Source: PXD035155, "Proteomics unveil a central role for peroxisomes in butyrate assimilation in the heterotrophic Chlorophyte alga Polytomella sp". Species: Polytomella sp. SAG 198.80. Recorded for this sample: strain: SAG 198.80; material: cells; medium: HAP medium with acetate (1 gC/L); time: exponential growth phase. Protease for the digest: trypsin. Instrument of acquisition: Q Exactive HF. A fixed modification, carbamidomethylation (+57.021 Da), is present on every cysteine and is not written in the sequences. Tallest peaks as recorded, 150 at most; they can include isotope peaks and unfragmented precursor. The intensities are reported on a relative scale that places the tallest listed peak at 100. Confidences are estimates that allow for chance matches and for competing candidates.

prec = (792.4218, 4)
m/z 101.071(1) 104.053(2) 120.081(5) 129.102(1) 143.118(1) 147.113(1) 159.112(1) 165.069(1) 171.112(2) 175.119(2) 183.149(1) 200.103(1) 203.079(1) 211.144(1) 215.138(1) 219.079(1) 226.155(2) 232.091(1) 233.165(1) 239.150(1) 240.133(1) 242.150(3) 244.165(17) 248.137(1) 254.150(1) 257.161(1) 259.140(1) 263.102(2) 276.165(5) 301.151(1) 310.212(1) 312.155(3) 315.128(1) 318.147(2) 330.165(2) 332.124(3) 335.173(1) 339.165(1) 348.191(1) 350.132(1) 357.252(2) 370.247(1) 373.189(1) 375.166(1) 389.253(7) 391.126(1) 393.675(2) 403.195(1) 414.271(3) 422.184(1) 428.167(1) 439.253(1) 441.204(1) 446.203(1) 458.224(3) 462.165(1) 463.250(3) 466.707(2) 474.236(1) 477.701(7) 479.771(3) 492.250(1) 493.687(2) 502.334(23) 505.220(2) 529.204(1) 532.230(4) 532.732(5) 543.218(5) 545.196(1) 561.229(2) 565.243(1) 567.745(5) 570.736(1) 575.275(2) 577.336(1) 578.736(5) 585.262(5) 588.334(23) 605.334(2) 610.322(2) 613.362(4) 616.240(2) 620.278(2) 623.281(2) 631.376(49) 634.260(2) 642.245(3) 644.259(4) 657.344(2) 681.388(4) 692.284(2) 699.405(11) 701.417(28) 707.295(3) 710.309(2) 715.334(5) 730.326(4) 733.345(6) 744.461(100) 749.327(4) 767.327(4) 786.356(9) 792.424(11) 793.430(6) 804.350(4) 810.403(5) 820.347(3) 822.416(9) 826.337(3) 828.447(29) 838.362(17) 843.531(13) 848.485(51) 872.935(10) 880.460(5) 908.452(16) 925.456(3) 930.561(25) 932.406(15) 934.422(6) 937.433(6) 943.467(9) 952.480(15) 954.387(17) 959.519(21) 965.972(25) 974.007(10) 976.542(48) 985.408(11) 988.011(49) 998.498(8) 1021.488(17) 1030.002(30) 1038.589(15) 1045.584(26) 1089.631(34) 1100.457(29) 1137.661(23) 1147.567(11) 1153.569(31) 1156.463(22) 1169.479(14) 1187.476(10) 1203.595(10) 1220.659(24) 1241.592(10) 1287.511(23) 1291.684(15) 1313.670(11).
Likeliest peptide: DTLQKLEPIVPVHSSDSGAFDSVLELLTR 99%
Chemical formula: C140H228N36O47; Calculated monoisotopic mass: 3165.6558 Da; Intensity explained: 39%; Cleavages seen: 19 of 28; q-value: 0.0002; Order taken from the database: D1-L3, K5-L6, P11-D16, S17-G18
Fragment assignments: imm. Q = 101.07; imm. F = 120.08; y1 = 175.12; y2-NH3 = 259.14; y2 = 276.17; internal PIV = 310.21; b3-H2O = 312.16; b3 = 330.17; internal FDS-H2O = 332.12; internal FDS = 350.13; internal LQK = 370.25; y3 = 389.25; internal EPIV = 439.25; b4-NH3 = 441.20; b4 = 458.22; b8++ = 463.25; y4 = 502.33; y5-H2O = 613.36; internal PVHSSD = 623.28; y5 = 631.38; b6-H2O = 681.39; b6 = 699.41; y6 = 744.46; p++++ = 792.42; b7 = 828.45; y7 = 843.53; b16++ = 880.46; y17-H2O++ = 908.45; y8 = 930.56; b18++ = 952.48; b19++ = 988.01; b9 = 1038.59; y9 = 1045.58; b10 = 1137.66; b22-H2O++ = 1153.57; b23-NH3++ = 1203.60